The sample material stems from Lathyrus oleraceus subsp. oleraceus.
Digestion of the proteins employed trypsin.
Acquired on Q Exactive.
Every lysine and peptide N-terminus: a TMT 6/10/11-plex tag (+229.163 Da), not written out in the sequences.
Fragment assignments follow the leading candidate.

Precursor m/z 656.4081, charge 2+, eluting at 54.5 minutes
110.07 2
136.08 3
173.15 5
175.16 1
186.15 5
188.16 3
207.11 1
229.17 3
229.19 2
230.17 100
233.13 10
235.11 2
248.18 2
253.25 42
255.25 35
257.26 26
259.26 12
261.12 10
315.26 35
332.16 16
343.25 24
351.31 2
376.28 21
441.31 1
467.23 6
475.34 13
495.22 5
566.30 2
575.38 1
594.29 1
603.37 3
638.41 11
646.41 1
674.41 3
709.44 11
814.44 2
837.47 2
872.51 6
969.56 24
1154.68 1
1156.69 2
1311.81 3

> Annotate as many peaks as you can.
136.08: immonium Y; 230.17: cleaved tag; 315.26: a1; 332.16: internal PYA; 343.25: b1; 376.28: y1; 475.34: y2; 495.22: internal PYAY; 575.38: a3; 594.29: internal PYAYV; 603.37: b3; 638.41: y3; 646.41: a4; 674.41: b4; 709.44: y4; 837.47: b5; 872.51: y5; 969.56: y6; 1311.81: precursor

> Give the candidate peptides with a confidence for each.
  IPYAYVK, 99%

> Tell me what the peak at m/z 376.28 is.
Peak m/z 376.28 -> y1: the last residue (K), charge 1+.

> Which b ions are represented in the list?
b1, b3, b4 and b5.

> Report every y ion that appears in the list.
y1, y2, y3, y4, y5 and y6.